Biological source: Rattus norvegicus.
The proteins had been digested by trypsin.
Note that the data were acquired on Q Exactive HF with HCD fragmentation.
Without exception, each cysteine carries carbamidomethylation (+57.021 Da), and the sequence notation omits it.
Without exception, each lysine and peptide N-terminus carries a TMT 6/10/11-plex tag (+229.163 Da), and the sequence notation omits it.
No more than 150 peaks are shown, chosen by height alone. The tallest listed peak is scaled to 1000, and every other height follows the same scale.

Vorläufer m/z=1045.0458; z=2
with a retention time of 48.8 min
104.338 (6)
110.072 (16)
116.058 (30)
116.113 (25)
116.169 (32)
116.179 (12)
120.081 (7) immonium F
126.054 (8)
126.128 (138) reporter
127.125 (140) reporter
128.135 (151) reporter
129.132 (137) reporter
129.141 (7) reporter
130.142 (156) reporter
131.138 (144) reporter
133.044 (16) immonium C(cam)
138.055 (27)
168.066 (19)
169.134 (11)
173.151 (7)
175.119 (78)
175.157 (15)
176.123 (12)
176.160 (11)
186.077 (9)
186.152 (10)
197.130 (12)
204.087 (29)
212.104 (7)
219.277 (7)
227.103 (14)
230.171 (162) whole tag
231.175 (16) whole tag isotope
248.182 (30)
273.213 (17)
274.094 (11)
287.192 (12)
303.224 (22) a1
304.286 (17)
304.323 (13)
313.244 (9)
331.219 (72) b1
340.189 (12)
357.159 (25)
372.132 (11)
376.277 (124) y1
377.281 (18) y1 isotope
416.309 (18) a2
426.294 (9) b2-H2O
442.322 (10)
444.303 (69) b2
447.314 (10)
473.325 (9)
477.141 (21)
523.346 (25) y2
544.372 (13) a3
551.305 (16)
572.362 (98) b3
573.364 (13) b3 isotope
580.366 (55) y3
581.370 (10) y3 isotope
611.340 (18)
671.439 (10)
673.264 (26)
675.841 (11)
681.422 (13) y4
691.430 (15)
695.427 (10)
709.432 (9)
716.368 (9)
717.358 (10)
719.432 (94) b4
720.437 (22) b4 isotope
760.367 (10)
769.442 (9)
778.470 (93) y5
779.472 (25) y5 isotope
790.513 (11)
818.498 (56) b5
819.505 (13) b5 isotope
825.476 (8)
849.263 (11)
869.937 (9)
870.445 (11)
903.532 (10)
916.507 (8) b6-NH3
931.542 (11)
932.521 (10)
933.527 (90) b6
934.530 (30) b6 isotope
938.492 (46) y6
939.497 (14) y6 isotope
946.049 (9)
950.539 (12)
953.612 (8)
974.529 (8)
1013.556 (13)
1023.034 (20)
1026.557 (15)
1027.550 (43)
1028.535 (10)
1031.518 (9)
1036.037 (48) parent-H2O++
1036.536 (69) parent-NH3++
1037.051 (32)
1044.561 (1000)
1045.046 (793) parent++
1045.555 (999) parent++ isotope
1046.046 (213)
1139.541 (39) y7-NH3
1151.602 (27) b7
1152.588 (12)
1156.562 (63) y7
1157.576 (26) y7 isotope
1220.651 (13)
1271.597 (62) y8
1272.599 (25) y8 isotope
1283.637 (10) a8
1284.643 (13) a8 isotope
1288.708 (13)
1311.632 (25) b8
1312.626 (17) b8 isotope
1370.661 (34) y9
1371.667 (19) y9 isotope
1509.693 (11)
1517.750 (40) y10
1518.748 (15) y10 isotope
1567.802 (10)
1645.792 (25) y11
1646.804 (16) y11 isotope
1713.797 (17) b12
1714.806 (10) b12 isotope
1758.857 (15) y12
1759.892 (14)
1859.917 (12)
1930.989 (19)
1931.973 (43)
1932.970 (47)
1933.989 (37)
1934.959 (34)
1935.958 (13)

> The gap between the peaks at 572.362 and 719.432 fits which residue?
gap=147.070; residue=phenylalanine (F); residue mass=147.068

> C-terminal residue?
Residue: lysine (K).

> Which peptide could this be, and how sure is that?
#1 TIQFVDW[Dioxidation]CPTGFK [very likely]